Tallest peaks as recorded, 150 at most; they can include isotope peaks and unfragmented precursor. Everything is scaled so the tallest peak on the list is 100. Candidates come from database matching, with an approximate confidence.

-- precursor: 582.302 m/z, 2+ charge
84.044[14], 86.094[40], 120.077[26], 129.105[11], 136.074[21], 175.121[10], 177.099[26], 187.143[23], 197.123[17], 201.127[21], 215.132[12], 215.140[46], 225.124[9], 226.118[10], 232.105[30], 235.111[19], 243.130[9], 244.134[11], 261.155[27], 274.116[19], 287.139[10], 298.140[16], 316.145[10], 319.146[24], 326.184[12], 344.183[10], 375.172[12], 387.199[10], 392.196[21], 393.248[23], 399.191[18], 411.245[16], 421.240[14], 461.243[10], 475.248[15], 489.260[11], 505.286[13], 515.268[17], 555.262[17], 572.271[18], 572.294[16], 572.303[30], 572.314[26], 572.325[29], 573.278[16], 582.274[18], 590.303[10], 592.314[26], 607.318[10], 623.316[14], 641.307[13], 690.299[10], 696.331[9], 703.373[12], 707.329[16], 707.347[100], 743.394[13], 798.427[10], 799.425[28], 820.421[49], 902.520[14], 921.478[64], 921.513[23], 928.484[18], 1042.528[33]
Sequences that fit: {"ELTIDSIMNK": "almost certain, 99%"}
PTMs: none | Monoisotopic mass: 1162.5904 Da | Intensity explained: 37% | Bonds covered: 7 of 9 | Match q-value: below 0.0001 | Source protein: Dual specificity protein kinase TTK (TTK, P33981) | Species: Homo sapiens
Peak annotations: immonium E-H2O = 84.044; immonium L/I = 86.094; a2+ = 215.140; b2-H2O+ = 225.124; b2+ = 243.130; y2-NH3+ = 244.134; y2+ = 261.155; b3+ = 344.183; y3-NH3+ = 375.172; y3+ = 392.196; y8++ = 461.243; y4+ = 505.286; b5+ = 572.294; y5+ = 592.314; b6-H2O+ = 641.307; y6+ = 707.347; y7+ = 820.421; y8+ = 921.478

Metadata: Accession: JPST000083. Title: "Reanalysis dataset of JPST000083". The sample was taken from Homo sapiens. Conditions of this sample: strain: 414C2 induced pluripotent stem cell line; material: cells. The proteins were cleaved with trypsin. Run on TripleTOF 5600.